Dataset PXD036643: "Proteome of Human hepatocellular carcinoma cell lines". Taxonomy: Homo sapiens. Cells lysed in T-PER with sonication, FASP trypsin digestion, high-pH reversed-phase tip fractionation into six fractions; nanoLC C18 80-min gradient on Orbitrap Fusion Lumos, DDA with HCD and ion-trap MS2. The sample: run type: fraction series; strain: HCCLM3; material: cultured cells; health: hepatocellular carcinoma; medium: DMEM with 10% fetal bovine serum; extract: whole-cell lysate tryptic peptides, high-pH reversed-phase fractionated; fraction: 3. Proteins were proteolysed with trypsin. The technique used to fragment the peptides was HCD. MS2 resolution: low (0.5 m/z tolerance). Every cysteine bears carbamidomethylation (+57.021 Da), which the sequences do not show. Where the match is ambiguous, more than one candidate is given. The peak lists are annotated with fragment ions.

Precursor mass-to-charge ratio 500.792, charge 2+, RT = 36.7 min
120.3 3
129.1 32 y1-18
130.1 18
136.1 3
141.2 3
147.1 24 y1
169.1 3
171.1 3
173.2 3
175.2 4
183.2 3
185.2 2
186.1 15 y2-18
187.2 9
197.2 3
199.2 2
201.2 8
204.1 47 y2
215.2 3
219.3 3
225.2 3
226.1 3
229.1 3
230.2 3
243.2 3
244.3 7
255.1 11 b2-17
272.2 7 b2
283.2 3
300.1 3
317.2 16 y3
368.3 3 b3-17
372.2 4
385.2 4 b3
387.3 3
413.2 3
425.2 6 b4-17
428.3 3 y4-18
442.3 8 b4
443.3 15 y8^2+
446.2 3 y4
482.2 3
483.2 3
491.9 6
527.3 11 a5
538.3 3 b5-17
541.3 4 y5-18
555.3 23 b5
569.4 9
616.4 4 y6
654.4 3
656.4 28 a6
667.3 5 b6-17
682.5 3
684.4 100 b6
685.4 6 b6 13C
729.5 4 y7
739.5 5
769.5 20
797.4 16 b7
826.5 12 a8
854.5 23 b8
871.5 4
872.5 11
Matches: {"DRLGLELGK": "99%"}
Modified residues: none | Molecular formula: C43H77N13O14 | Calculated monoisotopic mass: 999.5713 Da | Observed mass: 999.569 Da | Residues the ladder does not order: none